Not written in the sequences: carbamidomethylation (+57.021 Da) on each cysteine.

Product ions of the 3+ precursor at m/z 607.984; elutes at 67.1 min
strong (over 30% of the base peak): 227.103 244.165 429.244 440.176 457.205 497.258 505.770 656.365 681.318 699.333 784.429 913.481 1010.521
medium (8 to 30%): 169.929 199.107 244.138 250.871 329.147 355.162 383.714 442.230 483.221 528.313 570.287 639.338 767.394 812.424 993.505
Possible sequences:
* QEAQLELPEQQVGQPK 0.99
Formula: C78H128N22O28
Calculated monoisotopic mass: 1820.9268 Da
Bond coverage: 11 of 15
Order not shown by the fragments: Q1-A3, G13-Q14, P15-K16
Ions assigned:
199.107,internal PE-CO
227.103,internal PE
244.165,y2
329.147,b3
355.162,internal PEQ
429.244,y4
440.176,b4-NH3
442.230,internal EAQL
457.205,b4
483.221,internal PEQQ
497.258,y9-NH3^2
505.770,y9^2
528.313,y5
570.287,b5
639.338,y6-NH3
656.365,y6
681.318,b6-H2O
699.333,b6
767.394,y7-NH3
784.429,y7
812.424,b7
913.481,y8
993.505,y9-NH3
1010.521,y9

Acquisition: The proteins had been digested by trypsin. Acquisition details: instrument Orbitrap Exploris 480, fragmentation HCD.